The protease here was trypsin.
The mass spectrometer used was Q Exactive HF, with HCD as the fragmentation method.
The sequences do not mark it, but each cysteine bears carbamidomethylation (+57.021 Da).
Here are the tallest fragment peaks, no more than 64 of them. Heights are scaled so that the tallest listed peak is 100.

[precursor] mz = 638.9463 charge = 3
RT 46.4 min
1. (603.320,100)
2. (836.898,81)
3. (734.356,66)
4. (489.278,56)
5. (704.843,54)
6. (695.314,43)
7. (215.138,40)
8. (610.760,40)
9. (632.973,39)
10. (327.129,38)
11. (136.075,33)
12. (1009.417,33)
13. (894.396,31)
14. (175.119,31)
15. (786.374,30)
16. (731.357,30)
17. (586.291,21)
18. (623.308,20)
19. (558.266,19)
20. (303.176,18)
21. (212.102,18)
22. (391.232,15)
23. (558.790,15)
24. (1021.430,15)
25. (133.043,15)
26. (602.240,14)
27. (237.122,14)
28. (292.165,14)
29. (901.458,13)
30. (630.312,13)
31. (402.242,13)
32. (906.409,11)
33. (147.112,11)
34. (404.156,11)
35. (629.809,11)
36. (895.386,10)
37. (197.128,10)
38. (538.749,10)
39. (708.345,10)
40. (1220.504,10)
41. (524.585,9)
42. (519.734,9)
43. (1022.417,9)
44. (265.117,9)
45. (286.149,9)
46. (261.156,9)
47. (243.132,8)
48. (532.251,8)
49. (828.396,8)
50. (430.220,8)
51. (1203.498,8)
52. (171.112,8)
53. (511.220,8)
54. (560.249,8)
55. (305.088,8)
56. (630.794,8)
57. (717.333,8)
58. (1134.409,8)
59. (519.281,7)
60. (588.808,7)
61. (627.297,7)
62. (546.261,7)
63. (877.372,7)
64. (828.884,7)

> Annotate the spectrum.
133.043	imm(C(cam))
136.075	imm(Y)
175.119	y1
212.102	int. PN
286.149	y2-17
292.165	b2
303.176	y2
305.088	int. SGC
327.129	int. PND
391.232	b3
402.242	y3
404.156	int. VSGC
489.278	y4
511.220	b9(2+)
586.291	y5-17
602.240	y10-17(2+)
603.320	y5
610.760	y10(2+)
695.314	b6
717.333	y6-17
734.356	y6
877.372	y7-17
894.396	y7
906.409	b8
1009.417	y8
1021.430	b9
1203.498	y10-17
1220.504	y10

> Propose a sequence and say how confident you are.
YKVSGCPNDCMNSVQR
ID confidence: 99%

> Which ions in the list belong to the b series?
b2, b3, b6, b8 and b9.